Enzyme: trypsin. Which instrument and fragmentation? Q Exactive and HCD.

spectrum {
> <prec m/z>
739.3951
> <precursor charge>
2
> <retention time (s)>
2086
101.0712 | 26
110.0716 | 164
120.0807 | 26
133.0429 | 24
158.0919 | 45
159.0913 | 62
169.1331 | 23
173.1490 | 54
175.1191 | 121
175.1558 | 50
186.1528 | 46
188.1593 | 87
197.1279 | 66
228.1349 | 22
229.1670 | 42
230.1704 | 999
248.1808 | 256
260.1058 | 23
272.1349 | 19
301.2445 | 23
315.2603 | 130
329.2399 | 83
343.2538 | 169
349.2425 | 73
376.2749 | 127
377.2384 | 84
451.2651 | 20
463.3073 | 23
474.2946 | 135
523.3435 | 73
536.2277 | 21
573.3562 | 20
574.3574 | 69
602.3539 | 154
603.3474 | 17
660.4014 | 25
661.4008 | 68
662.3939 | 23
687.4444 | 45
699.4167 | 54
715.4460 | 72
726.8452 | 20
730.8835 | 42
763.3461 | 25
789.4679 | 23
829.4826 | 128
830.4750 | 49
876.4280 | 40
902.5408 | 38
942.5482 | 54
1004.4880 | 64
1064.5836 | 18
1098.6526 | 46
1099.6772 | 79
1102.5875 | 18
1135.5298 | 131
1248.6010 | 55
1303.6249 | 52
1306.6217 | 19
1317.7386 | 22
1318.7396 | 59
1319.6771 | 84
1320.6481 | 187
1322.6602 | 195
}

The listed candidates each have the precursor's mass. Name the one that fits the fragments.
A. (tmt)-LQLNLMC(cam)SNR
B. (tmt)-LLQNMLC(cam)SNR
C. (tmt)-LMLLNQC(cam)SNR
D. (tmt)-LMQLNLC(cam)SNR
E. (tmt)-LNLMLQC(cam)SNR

(tmt)-LMQLNLC(cam)SNR (D). Matched ions (b and y): 6 for A, 7 for B, 8 for C, 13 for D and 6 for E.

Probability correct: 99%
Fragment assignments: 230.17: cleaved tag; 343.25: b1; 602.35: b3; 474.29: b2; 1135.53: y9; 315.26: a1; 829.48: b5; 175.12: y1; 715.45: b4; 574.36: a3; 1004.49: y8; 942.55: b6; 158.09: y1-NH3; 687.44: a4; 730.88: precursor-NH3²⁺; 876.43: y7; 101.07: Q immonium; 763.35: y6; 133.04: C(cam) immonium; 536.23: y4; 272.13: y2-NH3; 1102.59: b7